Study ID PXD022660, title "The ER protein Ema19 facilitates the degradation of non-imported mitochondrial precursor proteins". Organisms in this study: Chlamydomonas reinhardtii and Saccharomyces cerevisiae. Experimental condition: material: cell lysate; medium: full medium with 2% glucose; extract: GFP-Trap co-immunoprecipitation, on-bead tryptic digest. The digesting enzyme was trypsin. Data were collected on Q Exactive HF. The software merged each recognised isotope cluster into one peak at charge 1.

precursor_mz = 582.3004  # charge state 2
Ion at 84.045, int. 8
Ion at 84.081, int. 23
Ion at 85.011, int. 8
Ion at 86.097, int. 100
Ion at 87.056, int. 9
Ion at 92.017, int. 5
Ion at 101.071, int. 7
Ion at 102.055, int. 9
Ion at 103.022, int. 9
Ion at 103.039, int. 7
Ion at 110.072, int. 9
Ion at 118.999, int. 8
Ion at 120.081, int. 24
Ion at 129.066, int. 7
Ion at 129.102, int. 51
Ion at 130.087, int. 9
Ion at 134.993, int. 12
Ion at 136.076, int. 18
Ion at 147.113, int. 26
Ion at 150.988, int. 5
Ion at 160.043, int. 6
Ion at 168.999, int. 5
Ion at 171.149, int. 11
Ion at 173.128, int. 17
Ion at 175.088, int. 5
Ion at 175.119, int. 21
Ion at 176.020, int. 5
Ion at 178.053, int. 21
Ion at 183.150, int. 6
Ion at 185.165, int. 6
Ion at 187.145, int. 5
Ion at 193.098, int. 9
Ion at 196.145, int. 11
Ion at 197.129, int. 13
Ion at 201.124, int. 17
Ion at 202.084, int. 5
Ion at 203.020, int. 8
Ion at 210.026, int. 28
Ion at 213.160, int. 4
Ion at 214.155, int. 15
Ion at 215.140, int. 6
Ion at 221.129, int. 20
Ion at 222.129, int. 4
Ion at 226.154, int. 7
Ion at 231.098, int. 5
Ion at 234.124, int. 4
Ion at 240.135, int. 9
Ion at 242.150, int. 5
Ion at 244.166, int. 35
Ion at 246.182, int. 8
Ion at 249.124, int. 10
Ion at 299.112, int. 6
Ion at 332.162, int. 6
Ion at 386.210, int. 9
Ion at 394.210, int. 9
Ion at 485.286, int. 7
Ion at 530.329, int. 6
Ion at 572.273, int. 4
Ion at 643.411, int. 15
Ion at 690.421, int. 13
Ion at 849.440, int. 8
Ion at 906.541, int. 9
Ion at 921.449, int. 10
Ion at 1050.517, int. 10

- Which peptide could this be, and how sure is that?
  #1 ISNFEDTLPK	0.99

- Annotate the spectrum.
  * 147.113 = y1
* 244.166 = y2
* 849.440 = y7
* 1050.517 = y9
* 201.124 = b2
* 129.102 = y1-H2O
* 130.087 = y1-NH3
* 226.154 = y2-H2O
* 173.128 = a2
* 84.045 = E-H2O immonium
* 84.081 = K-NH3 immonium
* 86.097 = L/I immonium
* 87.056 = N immonium
* 102.055 = E immonium
* 120.081 = F immonium